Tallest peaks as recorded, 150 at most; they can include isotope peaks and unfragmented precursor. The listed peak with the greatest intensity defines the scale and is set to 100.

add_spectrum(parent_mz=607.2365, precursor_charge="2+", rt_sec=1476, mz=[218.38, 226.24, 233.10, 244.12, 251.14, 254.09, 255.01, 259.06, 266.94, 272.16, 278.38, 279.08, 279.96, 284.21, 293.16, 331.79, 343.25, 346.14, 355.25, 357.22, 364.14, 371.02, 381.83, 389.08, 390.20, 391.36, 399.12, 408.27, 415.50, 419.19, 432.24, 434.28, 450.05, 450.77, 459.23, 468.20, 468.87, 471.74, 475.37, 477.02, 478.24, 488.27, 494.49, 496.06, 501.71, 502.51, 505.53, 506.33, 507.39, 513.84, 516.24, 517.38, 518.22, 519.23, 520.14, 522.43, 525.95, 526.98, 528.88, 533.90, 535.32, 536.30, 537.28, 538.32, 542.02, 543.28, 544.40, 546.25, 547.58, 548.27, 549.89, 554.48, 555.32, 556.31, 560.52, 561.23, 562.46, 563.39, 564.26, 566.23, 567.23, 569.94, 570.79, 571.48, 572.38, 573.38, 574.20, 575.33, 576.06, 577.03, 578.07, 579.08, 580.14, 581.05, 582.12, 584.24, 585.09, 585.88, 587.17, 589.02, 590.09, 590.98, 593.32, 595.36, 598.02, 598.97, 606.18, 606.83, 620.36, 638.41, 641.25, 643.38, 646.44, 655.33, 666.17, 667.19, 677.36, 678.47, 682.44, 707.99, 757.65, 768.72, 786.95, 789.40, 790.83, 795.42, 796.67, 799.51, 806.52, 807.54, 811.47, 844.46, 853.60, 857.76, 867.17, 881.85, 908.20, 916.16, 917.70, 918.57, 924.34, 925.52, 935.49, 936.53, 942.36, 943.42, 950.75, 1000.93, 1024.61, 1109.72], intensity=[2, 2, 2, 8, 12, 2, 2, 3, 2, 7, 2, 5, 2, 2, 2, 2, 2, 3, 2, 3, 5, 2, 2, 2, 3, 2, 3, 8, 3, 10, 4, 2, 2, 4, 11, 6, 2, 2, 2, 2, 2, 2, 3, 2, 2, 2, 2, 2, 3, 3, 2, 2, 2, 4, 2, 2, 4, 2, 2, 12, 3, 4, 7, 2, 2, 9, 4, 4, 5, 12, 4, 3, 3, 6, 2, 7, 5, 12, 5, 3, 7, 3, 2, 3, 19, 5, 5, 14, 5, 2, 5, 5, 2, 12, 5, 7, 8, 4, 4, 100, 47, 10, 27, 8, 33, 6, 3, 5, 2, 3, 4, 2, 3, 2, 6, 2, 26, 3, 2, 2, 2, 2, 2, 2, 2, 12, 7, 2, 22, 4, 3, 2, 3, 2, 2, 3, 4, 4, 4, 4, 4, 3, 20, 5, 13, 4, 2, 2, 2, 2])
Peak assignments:
272.16,y(2) +PR
419.19,y(3) +M(+15.99)
548.27,y(4) +E
677.36,y(5) +E
806.52,y(6) +E
935.49,y(7) +E
408.27,b(3) +DYE
537.28,b(4) +E
795.42,b(6) +EE
942.36,b(7) +M(+15.99)
459.23,y(7)-H2O^2
390.20,b(3)-H2O
519.23,b(4)-H2O
924.34,b(7)-H2O
251.14,a(2)
598.02,prec-H2O^2
538.32,b(4)+i
678.47,y(5)+i
807.54,y(6)+i
936.53,y(7)+i
943.42,b(7)+i
Interpretation: DYEEEEM(+15.99)PR [secure]
Calculated monoisotopic mass: 1212.4605 Da | Error: -1.7 ppm | Matched intensity: 26% | Taxon: Butyrivibrio fibrisolvens | Order not fixed by the main ion series: D1-Y2, P8-R9

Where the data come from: Digestion protease: trypsin. The spectra were recorded with CID fragmentation. Expect fragment mass errors of up to 0.5 m/z.